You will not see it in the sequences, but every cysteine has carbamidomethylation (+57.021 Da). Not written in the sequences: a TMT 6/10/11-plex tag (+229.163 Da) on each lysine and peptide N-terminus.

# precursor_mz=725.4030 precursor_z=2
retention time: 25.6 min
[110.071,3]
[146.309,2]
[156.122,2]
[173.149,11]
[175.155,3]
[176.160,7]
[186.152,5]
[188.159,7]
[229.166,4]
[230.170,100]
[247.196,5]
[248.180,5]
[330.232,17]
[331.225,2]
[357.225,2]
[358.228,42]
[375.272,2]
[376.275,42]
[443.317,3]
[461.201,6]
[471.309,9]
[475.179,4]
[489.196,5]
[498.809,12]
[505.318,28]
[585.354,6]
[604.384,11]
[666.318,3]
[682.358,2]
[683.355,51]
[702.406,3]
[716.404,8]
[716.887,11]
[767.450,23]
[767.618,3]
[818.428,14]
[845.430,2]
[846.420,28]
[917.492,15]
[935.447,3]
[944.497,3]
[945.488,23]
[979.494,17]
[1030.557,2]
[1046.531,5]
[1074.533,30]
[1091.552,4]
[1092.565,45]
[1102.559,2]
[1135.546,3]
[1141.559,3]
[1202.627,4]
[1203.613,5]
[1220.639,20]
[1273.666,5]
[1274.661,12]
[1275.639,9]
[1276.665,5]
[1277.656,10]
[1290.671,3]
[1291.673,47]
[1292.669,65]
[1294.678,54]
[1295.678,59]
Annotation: 376.28 y1+ +K, 505.32 y2+ +E, 604.38 y3+ +V, 767.45 y4+ +Y, 979.49 y6+ +N[-17.0265]D, 1092.57 y7+ +I, 358.23 b1+ +Q, 471.31 b2+ +I, 683.36 b4+ +N[-17.0265]D, 846.42 b5+ +Y, 945.49 b6+ +V, 1074.53 b7+ +E, 330.23 a1+, 443.32 a2+, 818.43 a5+, 917.49 a6+, 1046.53 a7+, 716.40 precursor-H2O++, 716.89 precursor-NH3++, 475.18 int. N[-17.0265]DYV, 489.20 int. IN[-17.0265]DY, 230.17 tag ion
Matches:
- QIN[-17.0265]DYVEK 45%
Neutral mass: 1448.791 Da

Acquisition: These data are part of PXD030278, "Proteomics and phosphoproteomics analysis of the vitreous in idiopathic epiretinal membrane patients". The analysed material came from Homo sapiens. The sample: material: vitreous humor. The proteins had been digested by trypsin. Recorded with HCD fragmentation (instrument: Orbitrap Exploris 480).